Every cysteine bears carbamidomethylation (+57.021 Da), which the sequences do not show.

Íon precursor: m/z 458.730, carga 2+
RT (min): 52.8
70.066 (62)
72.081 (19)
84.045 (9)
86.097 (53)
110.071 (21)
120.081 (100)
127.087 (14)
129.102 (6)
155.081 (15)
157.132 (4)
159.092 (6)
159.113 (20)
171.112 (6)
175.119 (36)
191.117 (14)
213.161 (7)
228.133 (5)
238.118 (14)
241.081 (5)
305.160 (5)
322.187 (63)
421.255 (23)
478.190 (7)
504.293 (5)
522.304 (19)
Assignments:
imm P 70.066
imm V 72.081
a1 84.045
imm F 120.081
internal GP-CO 127.087
internal GP 155.081
y1 175.119
b2 241.081
y2-NH3 305.160
y2 322.187
y3 421.255
b5-H2O 478.190
y4-H2O 504.293
y4 522.304
Assignment: (pyro)-QEGPTVFR [secure]
Modifications: cyclisation to pyroglutamate on the N-terminus
Matched intensity: 71%
Bond coverage: 5 of 7
Stretches of unproven order: Q1-E2, G3-P4

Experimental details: The sample is from Microbacterium sp. Sample conditions: strain: HG3. Proteins were proteolysed with trypsin. Instrument used: Q Exactive HF.